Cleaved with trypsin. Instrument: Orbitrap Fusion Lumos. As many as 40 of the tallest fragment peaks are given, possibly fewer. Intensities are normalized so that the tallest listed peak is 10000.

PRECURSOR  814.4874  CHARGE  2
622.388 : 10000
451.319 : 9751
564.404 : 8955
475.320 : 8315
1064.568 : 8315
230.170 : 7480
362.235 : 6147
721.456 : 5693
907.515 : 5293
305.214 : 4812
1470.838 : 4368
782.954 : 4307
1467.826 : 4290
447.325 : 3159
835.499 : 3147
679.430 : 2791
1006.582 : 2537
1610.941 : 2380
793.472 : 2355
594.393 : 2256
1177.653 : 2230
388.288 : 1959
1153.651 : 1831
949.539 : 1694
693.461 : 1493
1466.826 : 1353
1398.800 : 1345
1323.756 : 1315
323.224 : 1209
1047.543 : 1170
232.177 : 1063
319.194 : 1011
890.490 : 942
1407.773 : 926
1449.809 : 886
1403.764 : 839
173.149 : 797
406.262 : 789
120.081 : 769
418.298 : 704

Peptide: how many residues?
9 residues in total.

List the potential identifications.
[+304.2071]-GLFVNNDLK[+304.2071]
Confidence: 99%

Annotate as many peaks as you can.
120.081 = immonium F; 305.214 = tag ion; 362.235 = b1; 447.325 = a2; 451.319 = y1; 475.320 = b2; 564.404 = y2; 594.393 = a3; 622.388 = b3; 679.430 = y3; 693.461 = a4; 721.456 = b4; 793.472 = y4; 835.499 = b5; 890.490 = y5-NH3; 907.515 = y5; 949.539 = b6; 1006.582 = y6; 1047.543 = b7-NH3; 1064.568 = b7; 1153.651 = y7; 1177.653 = b8

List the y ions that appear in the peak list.
y1, y2, y3, y4, y5, y6 and y7.

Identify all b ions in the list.
b1, b2, b3, b4, b5, b6, b7 and b8.

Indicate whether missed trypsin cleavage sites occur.
Count: 0.